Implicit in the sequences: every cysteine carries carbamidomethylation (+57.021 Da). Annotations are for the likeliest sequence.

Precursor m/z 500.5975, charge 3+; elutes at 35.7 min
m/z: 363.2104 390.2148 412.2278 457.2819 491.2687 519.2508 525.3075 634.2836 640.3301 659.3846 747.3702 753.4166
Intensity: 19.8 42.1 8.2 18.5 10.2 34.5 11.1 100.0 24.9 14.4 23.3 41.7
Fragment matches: 390.2148 [y(4)]; 519.2508 [y(5)]; 634.2836 [y(6)]; 747.3702 [y(7)]; 412.2278 [b(4)]; 525.3075 [b(5)]; 640.3301 [b(6)]; 753.4166 [b(7)]; 491.2687 [b(9)^2]
Candidates:
* PDKAIDLIDEAGSR 0.90
Modified residues: none
Formula: C63H106N18O24
Calculated mass: 1498.7627 Da
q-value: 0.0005
Precursor neutral mass: 1498.771 Da
Specificity: one end was not made by the enzyme
Stretches of unproven order: P1-A4, A11-R14

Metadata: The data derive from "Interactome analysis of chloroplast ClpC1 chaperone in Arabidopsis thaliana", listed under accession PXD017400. Sample organism: Arabidopsis thaliana. The protease here was trypsin. Run on Q Exactive.